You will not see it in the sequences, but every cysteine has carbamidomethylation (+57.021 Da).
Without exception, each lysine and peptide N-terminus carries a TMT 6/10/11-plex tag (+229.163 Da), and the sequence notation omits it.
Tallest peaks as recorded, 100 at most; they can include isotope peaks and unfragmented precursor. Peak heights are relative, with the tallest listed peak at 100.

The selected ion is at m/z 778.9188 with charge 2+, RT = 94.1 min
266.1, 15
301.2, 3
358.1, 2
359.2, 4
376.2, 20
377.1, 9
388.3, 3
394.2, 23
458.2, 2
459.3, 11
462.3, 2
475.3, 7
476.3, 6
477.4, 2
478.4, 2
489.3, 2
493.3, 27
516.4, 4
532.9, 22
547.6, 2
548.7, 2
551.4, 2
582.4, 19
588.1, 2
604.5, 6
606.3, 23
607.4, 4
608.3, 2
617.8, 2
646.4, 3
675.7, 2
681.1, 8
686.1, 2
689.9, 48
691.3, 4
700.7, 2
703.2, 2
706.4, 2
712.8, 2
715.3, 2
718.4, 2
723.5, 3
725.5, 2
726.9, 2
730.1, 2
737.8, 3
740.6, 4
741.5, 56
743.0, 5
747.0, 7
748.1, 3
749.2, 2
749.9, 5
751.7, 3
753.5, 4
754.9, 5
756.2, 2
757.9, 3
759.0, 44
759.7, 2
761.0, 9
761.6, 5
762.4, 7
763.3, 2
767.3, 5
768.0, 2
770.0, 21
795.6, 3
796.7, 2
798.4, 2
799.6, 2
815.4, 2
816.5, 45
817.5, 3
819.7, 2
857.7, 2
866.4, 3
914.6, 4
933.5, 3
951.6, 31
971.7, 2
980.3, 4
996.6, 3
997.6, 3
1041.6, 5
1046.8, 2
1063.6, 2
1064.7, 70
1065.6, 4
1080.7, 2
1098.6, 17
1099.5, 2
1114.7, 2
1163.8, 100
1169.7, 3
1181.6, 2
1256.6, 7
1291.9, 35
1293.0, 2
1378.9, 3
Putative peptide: ASAGPQPLLVQSC
Assignment confidence: 99%
Chemical formula: C64[13C]4H114N17[15N]O21S; Share of listed intensity explained: 62%; Order not fixed by the main ion series: P5-Q6, P7-L8
Annotated peaks: 266.1: y(2)+ | 301.2: b(1)+ | 376.2: y(3)-H2O+ | 388.3: b(2)+ | 394.2: y(3)+ | 459.3: b(3)+ | 475.3: y(4)-H2O+ | 493.3: y(4)+ | 516.4: b(4)+ | 606.3: y(5)+ | 607.4: y(5)+ isotope | 723.5: b(6)-H2O+ | 741.5: b(6)+ | 770.0: precursor-H2O++ | 816.5: y(7)+ | 817.5: y(7)+ isotope | 951.6: b(8)+ | 1041.6: y(9)+ | 1064.7: b(9)+ | 1065.6: b(9)+ isotope | 1080.7: y(10)-H2O+ | 1098.6: y(10)+ | 1099.5: y(10)+ isotope | 1163.8: b(10)+ | 1169.7: y(11)+ | 1256.6: y(12)+ | 1291.9: b(11)+ | 1293.0: b(11)+ isotope | 1378.9: b(12)+

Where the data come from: Species: Homo sapiens. Conditions of this sample: run type: fraction series; strain: Jurkat; material: cells; health: T-cell acute lymphoblastic leukemia cell line; time: 4 hours; tmt channels: vehicle (DMSO) x3, ALV1 1 µM, ALV2 1 µM; fraction: 24. Digestion protease: trypsin. The measurements used Orbitrap Fusion Lumos as the mass spectrometer and CID for fragmentation. Fragment tolerance: 0.5 m/z.